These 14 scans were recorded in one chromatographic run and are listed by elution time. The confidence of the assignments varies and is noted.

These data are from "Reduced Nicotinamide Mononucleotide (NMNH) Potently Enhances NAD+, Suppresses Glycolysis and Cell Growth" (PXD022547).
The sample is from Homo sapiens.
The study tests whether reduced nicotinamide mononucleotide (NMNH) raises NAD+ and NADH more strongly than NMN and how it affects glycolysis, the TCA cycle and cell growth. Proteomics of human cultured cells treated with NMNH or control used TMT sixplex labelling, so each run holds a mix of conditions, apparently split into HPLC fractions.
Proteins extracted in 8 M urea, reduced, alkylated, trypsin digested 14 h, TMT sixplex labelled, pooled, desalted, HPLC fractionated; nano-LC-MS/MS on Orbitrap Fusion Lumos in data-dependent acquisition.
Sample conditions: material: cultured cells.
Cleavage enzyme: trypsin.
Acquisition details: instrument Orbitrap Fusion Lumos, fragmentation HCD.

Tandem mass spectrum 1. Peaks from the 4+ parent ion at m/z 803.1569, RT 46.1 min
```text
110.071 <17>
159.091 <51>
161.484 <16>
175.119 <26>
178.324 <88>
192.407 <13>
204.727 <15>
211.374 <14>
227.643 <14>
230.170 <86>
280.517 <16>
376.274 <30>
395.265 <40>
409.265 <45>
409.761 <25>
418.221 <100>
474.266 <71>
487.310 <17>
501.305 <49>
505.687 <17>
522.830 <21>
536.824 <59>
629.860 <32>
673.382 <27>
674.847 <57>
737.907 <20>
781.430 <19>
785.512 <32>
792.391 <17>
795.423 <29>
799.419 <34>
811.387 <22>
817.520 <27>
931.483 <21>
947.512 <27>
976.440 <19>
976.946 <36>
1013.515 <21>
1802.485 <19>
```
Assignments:
- y1, 175.119
- y3, 418.221
- y6, 947.512
- y6²⁺, 474.266
- y10²⁺, 674.847
- y13²⁺, 811.387
- y16²⁺, 976.440
- b3, 817.520
- b3²⁺, 409.265
- b5²⁺, 501.305
- b6²⁺, 536.824
- b7²⁺, 629.860
- b8²⁺, 673.382
- b13²⁺, 931.483
- W immonium, 159.091
- whole tag, 230.170
- y16²⁺+i, 976.946
Candidate sequences: {"[TMT6plex]-K[TMT6plex]TEPSAWSQDTGDANTN[Deamidated]GK[TMT6plex]DWGR": "probable"}
Intensity explained: 59%; Organism: Homo sapiens; Measured neutral mass: 3208.598 Da

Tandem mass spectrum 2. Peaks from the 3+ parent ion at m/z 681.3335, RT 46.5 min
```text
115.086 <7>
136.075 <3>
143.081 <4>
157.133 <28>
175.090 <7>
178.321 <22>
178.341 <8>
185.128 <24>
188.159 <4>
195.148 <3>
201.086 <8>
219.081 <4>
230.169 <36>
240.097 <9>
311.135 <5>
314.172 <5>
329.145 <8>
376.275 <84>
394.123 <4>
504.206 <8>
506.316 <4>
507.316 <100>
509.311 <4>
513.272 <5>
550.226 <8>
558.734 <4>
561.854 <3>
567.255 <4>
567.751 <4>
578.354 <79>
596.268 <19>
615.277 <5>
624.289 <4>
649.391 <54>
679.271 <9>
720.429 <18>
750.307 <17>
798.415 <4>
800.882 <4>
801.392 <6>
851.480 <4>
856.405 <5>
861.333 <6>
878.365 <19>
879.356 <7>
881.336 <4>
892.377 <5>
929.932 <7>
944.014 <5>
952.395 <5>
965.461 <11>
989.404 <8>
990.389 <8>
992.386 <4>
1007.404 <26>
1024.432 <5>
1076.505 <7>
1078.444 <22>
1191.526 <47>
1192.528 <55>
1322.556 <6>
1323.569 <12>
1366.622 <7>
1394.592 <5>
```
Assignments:
- y1, 376.275
- y2, 507.316
- y3, 578.354
- y4, 649.391
- y5, 720.429
- y6, 851.480
- y12²⁺, 800.882
- b2, 185.128
- b3, 314.172
- b5, 513.272
- b7, 798.415
- b9, 1076.505
- b10, 1191.526
- b10²⁺, 596.268
- b11, 1322.556
- y13-NH3²⁺, 856.405
- b6-H2O, 624.289
- a2, 157.133
- internal AA-CO, 115.086
- internal AA, 143.081
- internal AE, 201.086
- internal AEQ-H2O, 311.135
- internal AEQ, 329.145
- internal YDD, 394.123
- internal RYDD, 550.226
- Y immonium, 136.075
- whole tag, 230.169
- b10+i, 1192.528
Candidate sequences: {"LAEQAERYDDMAAAMK[TMT6plex]": "confident"}
Intensity explained: 69%; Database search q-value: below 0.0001; Measured neutral mass: 2040.979 Da

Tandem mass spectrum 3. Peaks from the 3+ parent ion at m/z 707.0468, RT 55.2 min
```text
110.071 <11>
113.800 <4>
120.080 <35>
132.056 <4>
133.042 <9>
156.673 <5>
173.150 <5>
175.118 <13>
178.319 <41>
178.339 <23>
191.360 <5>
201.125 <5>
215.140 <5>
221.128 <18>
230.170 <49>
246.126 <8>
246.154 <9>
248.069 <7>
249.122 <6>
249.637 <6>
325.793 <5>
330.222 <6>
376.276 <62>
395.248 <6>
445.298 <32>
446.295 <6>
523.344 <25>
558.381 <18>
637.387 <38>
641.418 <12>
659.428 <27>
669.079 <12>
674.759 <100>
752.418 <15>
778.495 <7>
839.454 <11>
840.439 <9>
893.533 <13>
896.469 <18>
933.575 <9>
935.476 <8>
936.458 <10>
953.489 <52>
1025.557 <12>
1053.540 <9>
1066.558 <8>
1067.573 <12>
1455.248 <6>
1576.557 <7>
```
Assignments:
- y1, 376.276
- y2, 523.344
- y3, 637.387
- y4, 752.418
- y5, 839.454
- y6, 896.469
- y7, 953.489
- b2, 445.298
- b3, 558.381
- b4, 659.428
- b4²⁺, 330.222
- b6, 893.533
- y7-H2O, 935.476
- y7-NH3, 936.458
- b4-H2O, 641.418
- internal LT, 215.140
- internal TF-CO, 221.128
- internal SC[Carbamidomethyl], 248.069
- internal TF, 249.122
- F immonium, 120.080
- C(cam) immonium, 133.042
- whole tag, 230.170
Candidate sequences: {"SK[TMT6plex]LTFSC[Carbamidomethyl]LGGSDNFK[TMT6plex]": "confident"}
Intensity explained: 58%; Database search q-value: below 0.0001; Organism: Homo sapiens; Measured neutral mass: 2118.119 Da

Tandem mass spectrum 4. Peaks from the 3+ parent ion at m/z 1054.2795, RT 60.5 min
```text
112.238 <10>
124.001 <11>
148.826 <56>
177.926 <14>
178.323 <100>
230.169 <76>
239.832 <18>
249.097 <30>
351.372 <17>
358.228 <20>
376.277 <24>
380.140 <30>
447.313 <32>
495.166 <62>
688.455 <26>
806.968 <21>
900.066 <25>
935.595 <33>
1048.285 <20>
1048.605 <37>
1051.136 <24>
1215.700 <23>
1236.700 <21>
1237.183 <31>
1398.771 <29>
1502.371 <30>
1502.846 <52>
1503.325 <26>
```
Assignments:
- y1, 376.277
- y2, 447.313
- y5, 688.455
- b1, 358.228
- b6, 1215.700
- b9²⁺, 900.066
- b10²⁺, 935.595
- b15²⁺, 1236.700
- parent-NH3³⁺, 1048.285
- whole tag, 230.169
Candidate sequences: {"[TMT6plex]-QLEEK[TMT6plex]EK[TMT6plex]LLATEQEDAAVAK[TMT6plex] at M+1": "probable"}
Intensity explained: 33%; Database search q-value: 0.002; Organism: Homo sapiens; Measured neutral mass: 3159.817 Da (M+1 peak)

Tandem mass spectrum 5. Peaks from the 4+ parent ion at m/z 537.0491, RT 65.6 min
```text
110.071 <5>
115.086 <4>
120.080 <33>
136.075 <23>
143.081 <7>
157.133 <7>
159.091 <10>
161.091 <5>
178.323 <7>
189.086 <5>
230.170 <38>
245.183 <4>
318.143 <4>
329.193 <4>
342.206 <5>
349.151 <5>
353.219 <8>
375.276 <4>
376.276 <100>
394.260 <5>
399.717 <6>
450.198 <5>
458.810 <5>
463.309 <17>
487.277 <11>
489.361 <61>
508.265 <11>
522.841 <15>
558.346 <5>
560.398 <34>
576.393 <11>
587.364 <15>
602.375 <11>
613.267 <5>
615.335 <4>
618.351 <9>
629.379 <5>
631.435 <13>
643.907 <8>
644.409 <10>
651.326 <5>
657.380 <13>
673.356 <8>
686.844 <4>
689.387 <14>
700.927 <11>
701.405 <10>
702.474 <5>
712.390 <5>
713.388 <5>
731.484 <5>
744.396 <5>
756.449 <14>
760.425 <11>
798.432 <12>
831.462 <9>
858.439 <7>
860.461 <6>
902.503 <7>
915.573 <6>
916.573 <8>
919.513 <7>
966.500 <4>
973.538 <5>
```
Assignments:
- y1, 376.276
- y2, 489.361
- y2²⁺, 245.183
- y3, 560.398
- y4, 631.435
- y5, 702.474
- b2, 189.086
- b4, 450.198
- b5, 613.267
- b9²⁺, 651.326
- b10²⁺, 686.844
- b3-H2O, 318.143
- a2, 161.091
- internal AA-CO, 115.086
- internal AA, 143.081
- internal SFN, 349.151
- internal K[TMT6plex]EA, 558.346
- internal MK[TMT6plex]E, 618.351
- internal AMK[TMT6plex]E, 689.387
- F immonium, 120.080
- Y immonium, 136.075
- whole tag, 230.170
Candidate sequences: {"TSFNYAMK[TMT6plex]EAAAAALK[TMT6plex]": "confident"}
Intensity explained: 53%; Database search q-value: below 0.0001; Organism: Homo sapiens; Measured neutral mass: 2144.167 Da

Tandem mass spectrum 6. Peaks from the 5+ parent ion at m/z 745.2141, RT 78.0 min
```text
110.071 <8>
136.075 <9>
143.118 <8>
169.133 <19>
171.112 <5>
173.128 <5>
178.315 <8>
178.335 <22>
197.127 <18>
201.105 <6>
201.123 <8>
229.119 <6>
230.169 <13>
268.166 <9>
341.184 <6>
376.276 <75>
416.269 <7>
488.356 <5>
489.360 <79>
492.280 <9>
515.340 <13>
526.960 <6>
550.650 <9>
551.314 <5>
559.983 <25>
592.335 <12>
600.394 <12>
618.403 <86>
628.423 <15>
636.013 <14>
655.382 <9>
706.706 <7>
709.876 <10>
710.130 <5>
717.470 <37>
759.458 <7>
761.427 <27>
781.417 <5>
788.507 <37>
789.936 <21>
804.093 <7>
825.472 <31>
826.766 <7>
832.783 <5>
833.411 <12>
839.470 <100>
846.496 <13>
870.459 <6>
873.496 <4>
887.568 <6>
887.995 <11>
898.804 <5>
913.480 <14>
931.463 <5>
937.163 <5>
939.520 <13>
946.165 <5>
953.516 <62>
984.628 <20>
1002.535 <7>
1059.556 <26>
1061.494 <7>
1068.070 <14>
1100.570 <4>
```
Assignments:
- y1, 376.276
- y2, 489.360
- y3, 618.403
- y4, 717.470
- y5, 788.507
- y6, 887.568
- y7, 984.628
- b22³⁺, 870.459
- b23³⁺, 913.480
- b26³⁺, 1002.535
- y3-H2O, 600.394
- b3-H2O, 268.166
- H immonium, 110.071
- Y immonium, 136.075
- whole tag, 230.169
Candidate sequences: {"SVVLMSHLGRPDGVPMPDK[TMT6plex]YSLEPVAVELK[TMT6plex]": "probable"}
Intensity explained: 39%; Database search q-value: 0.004; Organism: Homo sapiens; Measured neutral mass: 3721.034 Da

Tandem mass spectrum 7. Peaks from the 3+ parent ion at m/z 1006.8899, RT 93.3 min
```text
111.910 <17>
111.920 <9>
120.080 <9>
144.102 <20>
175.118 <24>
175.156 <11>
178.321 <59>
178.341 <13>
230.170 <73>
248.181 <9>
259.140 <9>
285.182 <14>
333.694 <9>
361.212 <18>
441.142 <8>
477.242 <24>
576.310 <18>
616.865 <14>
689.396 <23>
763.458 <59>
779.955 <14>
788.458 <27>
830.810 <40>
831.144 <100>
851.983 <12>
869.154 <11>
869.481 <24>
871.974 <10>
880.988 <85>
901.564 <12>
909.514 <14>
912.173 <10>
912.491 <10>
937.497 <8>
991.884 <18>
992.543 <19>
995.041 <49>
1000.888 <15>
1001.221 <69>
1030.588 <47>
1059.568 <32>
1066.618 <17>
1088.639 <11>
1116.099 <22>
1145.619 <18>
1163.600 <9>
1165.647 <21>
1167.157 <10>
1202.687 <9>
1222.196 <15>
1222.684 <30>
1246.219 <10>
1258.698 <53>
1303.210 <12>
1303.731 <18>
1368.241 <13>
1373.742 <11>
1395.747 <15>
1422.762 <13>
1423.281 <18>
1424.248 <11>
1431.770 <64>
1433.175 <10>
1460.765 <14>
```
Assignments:
- y1, 175.118
- y5, 477.242
- y6, 576.310
- y7, 689.396
- y8, 788.458
- y9, 901.564
- y10, 1030.588
- y11, 1145.619
- y12, 1258.698
- y13, 1373.742
- y14, 1460.765
- y15²⁺, 909.514
- y19²⁺, 1167.157
- b9²⁺, 779.955
- b11²⁺, 880.988
- b13²⁺, 995.041
- b14²⁺, 1059.568
- b15²⁺, 1116.099
- b16²⁺, 1165.647
- b17²⁺, 1222.196
- b22²⁺, 1422.762
- y2-NH3, 259.140
- b11-H2O²⁺, 871.974
- parent-H2O³⁺, 1000.888
- parent-NH3³⁺, 1001.221
- whole tag, 230.170
Candidate sequences: {"[TMT6plex]-VLEDSDLK[Lactyl]K[TMT6plex]SDIDEIVLVGGSTR": "possible"}
Measured neutral mass: 3017.648 Da

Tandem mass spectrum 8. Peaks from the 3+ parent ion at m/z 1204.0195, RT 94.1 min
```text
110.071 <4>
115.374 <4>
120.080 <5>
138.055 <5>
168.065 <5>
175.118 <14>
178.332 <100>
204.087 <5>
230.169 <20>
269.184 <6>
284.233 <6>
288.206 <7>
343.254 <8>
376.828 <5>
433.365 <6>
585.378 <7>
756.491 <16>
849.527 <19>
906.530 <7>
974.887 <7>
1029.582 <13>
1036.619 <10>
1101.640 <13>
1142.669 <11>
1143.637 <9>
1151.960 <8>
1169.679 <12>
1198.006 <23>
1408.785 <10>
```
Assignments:
- y1, 175.118
- y2, 288.206
- y10, 1029.582
- y11, 1142.669
- y13, 1408.785
- b1, 343.254
- b3, 585.378
- b7²⁺, 756.491
- b9²⁺, 849.527
- b10²⁺, 906.530
- b12²⁺, 1036.619
- b14²⁺, 1169.679
- parent-NH3³⁺, 1198.006
- H immonium, 110.071
- F immonium, 120.080
- whole tag, 230.169
Candidate sequences: {"[TMT6plex]-LLEK[TMT6plex]PK[TMT6plex]DADNLFEHELGALNMAALLR at M+1": "probable"}
Intensity explained: 50%; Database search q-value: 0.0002; Organism: Homo sapiens; Measured neutral mass: 3609.037 Da (M+1 peak)

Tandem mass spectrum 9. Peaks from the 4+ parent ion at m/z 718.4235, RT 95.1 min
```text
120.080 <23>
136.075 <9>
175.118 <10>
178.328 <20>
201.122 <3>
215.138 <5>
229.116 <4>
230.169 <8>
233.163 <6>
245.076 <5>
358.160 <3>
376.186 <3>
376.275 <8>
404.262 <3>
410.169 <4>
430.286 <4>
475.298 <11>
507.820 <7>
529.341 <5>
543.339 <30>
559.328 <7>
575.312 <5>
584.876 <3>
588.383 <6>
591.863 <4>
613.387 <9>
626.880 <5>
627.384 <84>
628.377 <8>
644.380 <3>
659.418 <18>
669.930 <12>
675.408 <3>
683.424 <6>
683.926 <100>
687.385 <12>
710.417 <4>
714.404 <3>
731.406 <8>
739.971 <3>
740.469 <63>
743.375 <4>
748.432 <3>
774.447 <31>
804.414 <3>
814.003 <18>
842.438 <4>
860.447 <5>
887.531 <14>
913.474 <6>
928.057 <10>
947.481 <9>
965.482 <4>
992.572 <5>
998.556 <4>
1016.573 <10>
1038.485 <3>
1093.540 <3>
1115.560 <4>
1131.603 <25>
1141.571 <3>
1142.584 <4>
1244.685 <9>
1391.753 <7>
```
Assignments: no ion series assigned
Candidate sequences: no reliable match
Measured neutral mass: 2869.665 Da

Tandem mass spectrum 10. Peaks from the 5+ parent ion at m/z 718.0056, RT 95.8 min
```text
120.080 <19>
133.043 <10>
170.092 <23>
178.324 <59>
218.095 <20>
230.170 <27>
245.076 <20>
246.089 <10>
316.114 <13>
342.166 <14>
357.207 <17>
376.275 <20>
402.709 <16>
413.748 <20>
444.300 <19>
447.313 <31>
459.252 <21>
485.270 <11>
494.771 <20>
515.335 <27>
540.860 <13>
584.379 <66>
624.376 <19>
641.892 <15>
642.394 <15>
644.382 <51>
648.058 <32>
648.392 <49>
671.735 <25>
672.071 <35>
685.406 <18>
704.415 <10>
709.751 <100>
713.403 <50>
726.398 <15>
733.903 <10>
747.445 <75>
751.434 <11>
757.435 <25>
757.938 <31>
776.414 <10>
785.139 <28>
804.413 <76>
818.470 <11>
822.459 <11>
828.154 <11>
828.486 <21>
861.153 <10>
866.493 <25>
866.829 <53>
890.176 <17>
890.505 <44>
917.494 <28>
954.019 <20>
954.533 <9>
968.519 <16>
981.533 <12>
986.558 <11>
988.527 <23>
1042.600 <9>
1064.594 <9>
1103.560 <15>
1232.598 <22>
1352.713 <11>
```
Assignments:
- y1, 376.275
- y5²⁺, 540.860
- y6²⁺, 584.379
- y7²⁺, 641.892
- y8²⁺, 685.406
- y10²⁺, 757.435
- y11³⁺, 624.376
- y12³⁺, 648.058
- y13³⁺, 671.735
- y14³⁺, 709.751
- y15³⁺, 747.445
- y16³⁺, 785.139
- y17³⁺, 828.154
- y18³⁺, 866.493
- y19³⁺, 890.176
- b2, 444.300
- b3, 515.335
- b4, 644.382
- b5, 804.413
- b6, 917.494
- b7, 988.527
- b8, 1103.560
- b9, 1232.598
- a5, 776.414
- internal DE, 245.076
- internal ADE, 316.114
- C(cam) immonium, 133.043
- whole tag, 230.170
- y7²⁺+i, 642.394
- y12³⁺+i, 648.392
- y13³⁺+i, 672.071
- y10²⁺+i, 757.938
- y17³⁺+i, 828.486
- y18³⁺+i, 866.829
- y19³⁺+i, 890.505
Candidate sequences: {"[TMT6plex]-TIAEC[Carbamidomethyl]LADELINAAK[TMT6plex]GSSN[Deamidated]SYAIK[TMT6plex]K[TMT6plex] at M+1": "probable"}
Intensity explained: 68%; Organism: Homo sapiens; Measured neutral mass: 3584.992 Da (M+1 peak)

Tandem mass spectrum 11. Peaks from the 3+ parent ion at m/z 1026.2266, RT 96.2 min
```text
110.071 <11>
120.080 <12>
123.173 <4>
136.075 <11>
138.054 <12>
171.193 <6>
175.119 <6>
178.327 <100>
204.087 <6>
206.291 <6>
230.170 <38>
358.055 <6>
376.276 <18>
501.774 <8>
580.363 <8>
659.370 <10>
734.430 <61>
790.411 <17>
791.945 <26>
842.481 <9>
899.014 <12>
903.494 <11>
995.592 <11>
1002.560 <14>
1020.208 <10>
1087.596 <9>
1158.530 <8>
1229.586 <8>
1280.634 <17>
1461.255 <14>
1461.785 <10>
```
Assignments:
- y1, 376.276
- y9²⁺, 734.430
- y10²⁺, 791.945
- y11²⁺, 842.481
- y12²⁺, 899.014
- y15²⁺, 1087.596
- b5, 659.370
- b6, 790.411
- b7, 903.494
- b8, 1002.560
- b10, 1280.634
- parent-H2O³⁺, 1020.208
- F immonium, 120.080
- Y immonium, 136.075
- whole tag, 230.170
Candidate sequences: {"[TMT6plex]-GAMGIMLVYDITN[Deamidated]GK[TMT6plex]SFENISK[TMT6plex]": "probable"}
Intensity explained: 55%; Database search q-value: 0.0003; Organism: Homo sapiens; Measured neutral mass: 3075.658 Da

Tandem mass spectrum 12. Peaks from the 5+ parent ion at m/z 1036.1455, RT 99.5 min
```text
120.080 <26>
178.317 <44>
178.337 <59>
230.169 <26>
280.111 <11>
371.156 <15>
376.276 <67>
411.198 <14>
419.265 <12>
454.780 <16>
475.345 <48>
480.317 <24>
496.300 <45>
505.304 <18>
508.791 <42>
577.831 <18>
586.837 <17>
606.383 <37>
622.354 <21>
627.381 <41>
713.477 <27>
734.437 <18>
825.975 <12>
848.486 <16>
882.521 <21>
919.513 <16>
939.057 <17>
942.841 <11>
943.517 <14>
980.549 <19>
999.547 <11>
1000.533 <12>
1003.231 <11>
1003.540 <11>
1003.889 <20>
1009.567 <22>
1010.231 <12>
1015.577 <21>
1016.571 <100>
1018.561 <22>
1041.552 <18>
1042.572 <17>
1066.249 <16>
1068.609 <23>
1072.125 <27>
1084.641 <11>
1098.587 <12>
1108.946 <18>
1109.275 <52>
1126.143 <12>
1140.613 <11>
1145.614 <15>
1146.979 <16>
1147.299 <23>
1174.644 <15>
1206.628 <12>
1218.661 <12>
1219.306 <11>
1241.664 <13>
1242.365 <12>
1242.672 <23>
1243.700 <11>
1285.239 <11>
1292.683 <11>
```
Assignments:
- y1, 376.276
- y2, 475.345
- y3, 606.383
- y4, 734.437
- y5, 848.486
- y6, 919.513
- y7, 1016.571
- y7²⁺, 508.791
- y8, 1145.614
- y9, 1292.683
- b2, 480.317
- b3, 627.381
- b5²⁺, 419.265
- b6²⁺, 454.780
- b7²⁺, 505.304
- b8²⁺, 586.837
- b9, 1243.700
- b9²⁺, 622.354
- b26³⁺, 1108.946
- b29³⁺, 1218.661
- y7-NH3, 999.547
- b7-H2O²⁺, 496.300
- b8-H2O²⁺, 577.831
- b17-NH3²⁺, 1126.143
- internal PANQ, 411.198
- F immonium, 120.080
- whole tag, 230.169
- b26³⁺+i, 1109.275
Candidate sequences: {"[TMT6plex]-IHFPLATYAPVISAEK[TMT6plex]AYHEQLSVAEITN[Deamidated]AC[Carbamidomethyl]FEPANQMVK[TMT6plex]": "likely", "[TMT6plex]-IHFPLATYAPVISAEK[TMT6plex]AYHEQ[Deamidated]LSVAEITNAC[Carbamidomethyl]FEPANQMVK[TMT6plex]": "unlikely"}
The fragments leave the site open.
Measured neutral mass: 5175.691 Da

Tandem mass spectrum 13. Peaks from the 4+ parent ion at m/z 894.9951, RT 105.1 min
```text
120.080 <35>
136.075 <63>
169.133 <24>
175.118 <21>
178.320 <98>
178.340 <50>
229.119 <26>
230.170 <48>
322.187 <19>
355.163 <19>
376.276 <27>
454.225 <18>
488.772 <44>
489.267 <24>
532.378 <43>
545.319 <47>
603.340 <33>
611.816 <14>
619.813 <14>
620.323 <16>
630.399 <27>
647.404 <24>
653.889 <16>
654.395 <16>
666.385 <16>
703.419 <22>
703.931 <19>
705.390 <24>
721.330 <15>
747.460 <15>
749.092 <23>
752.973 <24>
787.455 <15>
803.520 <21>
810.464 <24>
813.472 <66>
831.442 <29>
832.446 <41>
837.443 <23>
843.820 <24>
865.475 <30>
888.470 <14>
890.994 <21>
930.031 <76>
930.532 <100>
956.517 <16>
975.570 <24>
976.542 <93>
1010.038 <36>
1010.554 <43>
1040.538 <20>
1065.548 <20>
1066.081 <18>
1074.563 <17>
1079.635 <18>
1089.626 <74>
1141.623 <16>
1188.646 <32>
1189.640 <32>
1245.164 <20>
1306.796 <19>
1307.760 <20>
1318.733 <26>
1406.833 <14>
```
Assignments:
- y1, 376.276
- y2, 532.378
- y3, 647.404
- y7, 1079.635
- y10²⁺, 653.889
- y11²⁺, 703.419
- y15²⁺, 930.031
- y16²⁺, 1010.038
- b3, 603.340
- b5, 813.472
- b6, 976.542
- b7, 1089.626
- y17-NH3²⁺, 1065.548
- internal PEQ, 355.163
- Y immonium, 136.075
- whole tag, 230.170
- y10²⁺+i, 654.395
- y15²⁺+i, 930.532
Candidate sequences: {"[TMT6plex]-LMEPIYLVEIQC[Carbamidomethyl]PEQVVGGIYGVLN[Deamidated]RK[TMT6plex]": "probable"}
Intensity explained: 40%; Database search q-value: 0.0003; Organism: Homo sapiens; Measured neutral mass: 3575.951 Da

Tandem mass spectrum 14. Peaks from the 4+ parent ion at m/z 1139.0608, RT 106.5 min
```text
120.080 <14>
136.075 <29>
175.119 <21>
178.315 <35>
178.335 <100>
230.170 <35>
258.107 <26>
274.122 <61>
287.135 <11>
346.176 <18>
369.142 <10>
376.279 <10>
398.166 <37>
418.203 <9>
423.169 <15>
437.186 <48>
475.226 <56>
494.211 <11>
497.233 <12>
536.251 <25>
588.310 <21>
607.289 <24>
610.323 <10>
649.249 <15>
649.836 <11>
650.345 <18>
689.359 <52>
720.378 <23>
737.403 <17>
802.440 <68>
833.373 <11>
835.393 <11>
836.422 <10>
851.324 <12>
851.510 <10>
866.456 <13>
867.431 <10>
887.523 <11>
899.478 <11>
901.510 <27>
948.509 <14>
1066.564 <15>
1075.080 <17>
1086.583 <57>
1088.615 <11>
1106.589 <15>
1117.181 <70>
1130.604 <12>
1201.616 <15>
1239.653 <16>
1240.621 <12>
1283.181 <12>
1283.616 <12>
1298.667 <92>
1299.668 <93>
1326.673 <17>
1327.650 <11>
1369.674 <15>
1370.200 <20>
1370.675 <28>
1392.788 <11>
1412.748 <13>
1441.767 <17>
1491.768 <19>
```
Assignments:
- y1, 175.119
- y3, 418.203
- y4, 475.226
- y5, 588.310
- y6, 689.359
- y7, 802.440
- y8, 901.510
- y10, 1086.583
- y11, 1201.616
- y12, 1298.667
- y12²⁺, 649.836
- b2, 274.122
- b3, 437.186
- b4, 536.251
- b5, 607.289
- b6, 720.378
- b7, 835.393
- y2-NH3, 287.135
- internal PDGQ, 398.166
- internal C[Carbamidomethyl]YV, 423.169
- internal PDGQV, 497.233
- internal PDGQVI, 610.323
- internal EK[TMT6plex]SY, 737.403
- F immonium, 120.080
- Y immonium, 136.075
- whole tag, 230.170
- y12+i, 1299.668
Candidate sequences: {"LC[Carbamidomethyl]YVALDFENEM[Oxidation]ATAASSSSLEK[TMT6plex]SYELPDGQVITIGNER": "probable"}
Intensity explained: 57%; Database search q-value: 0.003; Measured neutral mass: 4552.214 Da